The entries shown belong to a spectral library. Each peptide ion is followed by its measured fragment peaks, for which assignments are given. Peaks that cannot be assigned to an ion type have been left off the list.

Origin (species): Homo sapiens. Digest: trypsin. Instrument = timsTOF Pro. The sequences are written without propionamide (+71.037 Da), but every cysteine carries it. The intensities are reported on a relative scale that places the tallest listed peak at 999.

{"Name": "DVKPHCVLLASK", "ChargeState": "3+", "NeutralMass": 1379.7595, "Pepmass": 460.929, "ms2": [[234.145, 402, "y2"], [387.209, 318, "int. CVL"], [409.167, 332, "int. PHC"], [411.182, 375, "int. HCV"], [418.268, 735, "y4"], [471.265, 505, "y8 2+"], [508.239, 343, "int. PHCV"], [519.791, 462, "y9 2+"], [524.265, 265, "int. HCVL"], [531.352, 579, "y5"], [559.294, 262, "b5-H2O"], [577.315, 835, "b5"], [621.318, 999, "int. PHCVL"], [630.417, 565, "y6"], [751.362, 239, "b6"], [804.466, 754, "y7"], [850.420, 227, "b7"], [941.530, 484, "y8"], [1148.655, 289, "y10-H2O"], [1166.686, 254, "y10"]]}
Confidence: 99%